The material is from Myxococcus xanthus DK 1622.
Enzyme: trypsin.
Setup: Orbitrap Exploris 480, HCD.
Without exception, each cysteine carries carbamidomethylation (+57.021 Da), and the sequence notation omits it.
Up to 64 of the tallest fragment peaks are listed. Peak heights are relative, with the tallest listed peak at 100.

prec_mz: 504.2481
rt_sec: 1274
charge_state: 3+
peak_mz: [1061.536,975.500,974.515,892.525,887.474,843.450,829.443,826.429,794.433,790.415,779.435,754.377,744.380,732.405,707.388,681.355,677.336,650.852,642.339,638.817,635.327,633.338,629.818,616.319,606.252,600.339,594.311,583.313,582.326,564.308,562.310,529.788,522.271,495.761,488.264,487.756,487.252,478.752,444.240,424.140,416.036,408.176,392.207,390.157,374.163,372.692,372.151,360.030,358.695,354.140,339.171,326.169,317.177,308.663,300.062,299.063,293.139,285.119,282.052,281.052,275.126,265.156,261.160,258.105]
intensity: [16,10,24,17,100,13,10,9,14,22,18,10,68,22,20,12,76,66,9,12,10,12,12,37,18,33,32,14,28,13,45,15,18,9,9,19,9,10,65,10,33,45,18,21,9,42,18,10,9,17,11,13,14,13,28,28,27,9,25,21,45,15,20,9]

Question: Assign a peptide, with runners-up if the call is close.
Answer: AYGSASSPIDGLVHH - almost certain, 99%

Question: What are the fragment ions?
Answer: y2-H2O at 275.126, y2 at 293.139, internal PID at 326.169, y6++ at 339.171, y3 at 392.207, y8++ at 444.240, y9-H2O++ at 478.752, y9++ at 487.756, y10-H2O++ at 522.271, y5 at 562.310, b7-H2O at 606.252, y13-H2O++ at 629.818, y13++ at 638.817, y6 at 677.336, y7 at 790.415, y8 at 887.474, y10 at 1061.536

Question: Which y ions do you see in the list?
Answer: y2, y3, y5, y6, y7, y8, y9, y10 and y13.

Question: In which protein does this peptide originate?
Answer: Thiazole synthase (thiG, Q1D7A6), residues 247 to 261.

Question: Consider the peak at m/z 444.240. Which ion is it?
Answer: It is y8++ at m/z 444.240: the last 8 residues (PIDGLVHH), charge 2+.

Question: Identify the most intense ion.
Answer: The ion observed at m/z 887.474 is y8. It represents the last 8 residues (PIDGLVHH), charge 1+.